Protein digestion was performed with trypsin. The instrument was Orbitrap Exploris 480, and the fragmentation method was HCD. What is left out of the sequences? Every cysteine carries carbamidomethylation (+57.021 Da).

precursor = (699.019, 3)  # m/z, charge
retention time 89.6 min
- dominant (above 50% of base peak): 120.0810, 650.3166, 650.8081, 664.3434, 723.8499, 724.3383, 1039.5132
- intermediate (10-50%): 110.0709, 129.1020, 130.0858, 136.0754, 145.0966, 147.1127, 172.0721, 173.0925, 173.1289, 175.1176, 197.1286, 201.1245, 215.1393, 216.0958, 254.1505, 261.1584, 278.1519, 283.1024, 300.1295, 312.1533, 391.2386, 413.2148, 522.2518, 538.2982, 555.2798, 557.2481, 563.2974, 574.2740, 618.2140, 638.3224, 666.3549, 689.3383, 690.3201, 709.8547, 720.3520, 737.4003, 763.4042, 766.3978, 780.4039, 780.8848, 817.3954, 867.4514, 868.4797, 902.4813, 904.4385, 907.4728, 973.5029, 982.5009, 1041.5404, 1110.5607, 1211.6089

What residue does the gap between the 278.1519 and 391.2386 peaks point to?
Observed 113.0867, residue mass 113.0841, matched to leucine or isoleucine (L/I).

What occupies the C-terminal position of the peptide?
Lysine (K)

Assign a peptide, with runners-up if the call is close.
NGQLAATVETAGDSELFLMK
ID confidence: very high, 99%

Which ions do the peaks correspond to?
| m/z | ion |
|---|---|
| 120.0810 | imm F |
| 129.1020 | y1-18 |
| 130.0858 | y1-17 |
| 147.1127 | y1 |
| 172.0721 | b2 |
| 278.1519 | y2 |
| 283.1024 | b3-17 |
| 300.1295 | b3 |
| 391.2386 | y3 |
| 413.2148 | b4 |
| 538.2982 | y4 |
| 555.2798 | b6 |
| 638.3224 | b7-18 |
| 720.3520 | y13^2 |
| 737.4003 | b8-18 |
| 763.4042 | y6-17 |
| 867.4514 | y7 |
| 982.5009 | y8 |
| 1039.5132 | y9 |
| 1110.5607 | y10 |
| 1211.6089 | y11 |

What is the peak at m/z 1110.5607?
mz=1110.5607; ion=y10; description=the last 10 residues (AGDSELFLMK), charge 1+

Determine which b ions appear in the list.
b2, b3, b4 and b6.